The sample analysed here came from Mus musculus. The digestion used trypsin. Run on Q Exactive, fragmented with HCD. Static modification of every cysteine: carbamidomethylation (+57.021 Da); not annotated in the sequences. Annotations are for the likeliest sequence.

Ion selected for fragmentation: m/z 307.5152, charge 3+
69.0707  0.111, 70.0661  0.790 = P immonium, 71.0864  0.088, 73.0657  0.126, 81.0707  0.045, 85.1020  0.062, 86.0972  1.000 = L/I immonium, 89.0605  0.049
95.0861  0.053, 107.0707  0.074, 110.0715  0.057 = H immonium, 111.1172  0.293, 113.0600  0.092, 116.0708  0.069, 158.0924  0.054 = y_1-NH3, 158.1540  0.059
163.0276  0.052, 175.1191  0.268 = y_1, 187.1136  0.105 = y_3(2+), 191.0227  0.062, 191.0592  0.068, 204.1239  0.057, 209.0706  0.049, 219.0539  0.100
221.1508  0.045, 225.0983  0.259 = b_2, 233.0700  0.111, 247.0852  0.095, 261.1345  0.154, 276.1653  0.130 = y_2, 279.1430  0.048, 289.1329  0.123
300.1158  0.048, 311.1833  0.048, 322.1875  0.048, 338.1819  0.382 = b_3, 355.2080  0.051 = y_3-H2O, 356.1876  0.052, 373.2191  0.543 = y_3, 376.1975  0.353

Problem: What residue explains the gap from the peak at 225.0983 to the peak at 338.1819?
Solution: Delta = 113.0836; match: leucine or isoleucine (L/I) (residue mass 113.0841).

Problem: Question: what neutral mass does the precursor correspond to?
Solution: 919.524 Da = 3 × (m/z − 1.00728).

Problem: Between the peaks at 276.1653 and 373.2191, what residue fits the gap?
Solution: Observed difference: 97.0538. Matching residue: proline (P). Residue mass: 97.0528.

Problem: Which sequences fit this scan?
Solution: SHIPLPTR
Match confidence: 95%